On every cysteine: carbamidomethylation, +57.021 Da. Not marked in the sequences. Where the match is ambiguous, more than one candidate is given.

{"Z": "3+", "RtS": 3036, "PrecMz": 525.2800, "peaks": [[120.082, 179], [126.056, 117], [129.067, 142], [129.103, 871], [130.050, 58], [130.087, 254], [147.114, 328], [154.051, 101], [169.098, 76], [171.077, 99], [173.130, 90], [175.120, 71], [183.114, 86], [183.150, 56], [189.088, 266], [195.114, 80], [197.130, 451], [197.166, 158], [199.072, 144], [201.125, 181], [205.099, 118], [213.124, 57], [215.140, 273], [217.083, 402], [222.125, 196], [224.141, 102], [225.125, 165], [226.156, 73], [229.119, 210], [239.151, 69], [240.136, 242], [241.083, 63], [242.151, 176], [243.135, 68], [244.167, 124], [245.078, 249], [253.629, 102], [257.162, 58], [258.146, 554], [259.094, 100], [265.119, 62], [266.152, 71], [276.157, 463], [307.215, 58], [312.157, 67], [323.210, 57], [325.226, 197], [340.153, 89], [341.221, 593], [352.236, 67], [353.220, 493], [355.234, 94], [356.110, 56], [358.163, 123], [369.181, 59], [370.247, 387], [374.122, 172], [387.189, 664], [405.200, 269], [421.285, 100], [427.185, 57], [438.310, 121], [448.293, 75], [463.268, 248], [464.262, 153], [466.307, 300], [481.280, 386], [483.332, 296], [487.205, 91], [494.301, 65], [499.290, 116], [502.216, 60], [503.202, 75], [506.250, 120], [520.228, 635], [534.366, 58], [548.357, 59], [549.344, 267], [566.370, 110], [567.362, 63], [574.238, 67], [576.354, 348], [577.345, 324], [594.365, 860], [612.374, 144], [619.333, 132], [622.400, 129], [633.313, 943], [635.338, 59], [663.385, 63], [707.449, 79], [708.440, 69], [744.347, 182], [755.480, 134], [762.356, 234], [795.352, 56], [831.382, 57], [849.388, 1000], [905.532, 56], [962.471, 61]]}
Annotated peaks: 147.114 y1, 276.157 y2, 405.200 y3, 520.228 y4, 633.313 y5, 762.356 y6, 849.388 y7, 962.471 y8, 243.135 b2, 499.290 b4, 612.374 b5, 129.103 y1-18, 130.087 y1-17, 258.146 y2-18, 387.189 y3-18, 502.216 y4-18, 503.202 y4-17, 744.347 y6-18, 831.382 y7-18, 225.125 b2-18, 353.220 b3-18, 481.280 b4-18, 594.365 b5-18, 707.449 b6-18, 215.140 a2, 173.130 internal-LS-28, 183.114 internal-LS-18, 189.088 internal-SE-28, 199.072 internal-SE-18, 201.125 internal-LS, 217.083 internal-SE, 229.119 internal-LD, 241.083 internal-EE-18, 242.151 internal-QL, 245.078 internal-DE, 257.162 internal-KQ, 259.094 internal-EE, 340.153 internal-ELD-18, 355.234 internal-QLL, 356.110 internal-DEE-18, 358.163 internal-ELD, 370.247 internal-IKQ, 374.122 internal-DEE, 483.332 internal-IKQL, 487.205 internal-ELDE
Interpretation: EIKQLLSELDEEK
ID confidence: strong
Molecular formula: C68H116N16O26
Monoisotopic mass: 1572.8247 Da
Precursor mass error: -4.1 ppm
Matched intensity: 64%
Backbone bonds with an ion: 10 of 12
Measured neutral mass: 1572.818 Da
Stretches of unproven order: E1-I2, K3-Q4

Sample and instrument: The sample is from Homo sapiens. Digestion protease: trypsin. MS/MS fragmentation: HCD.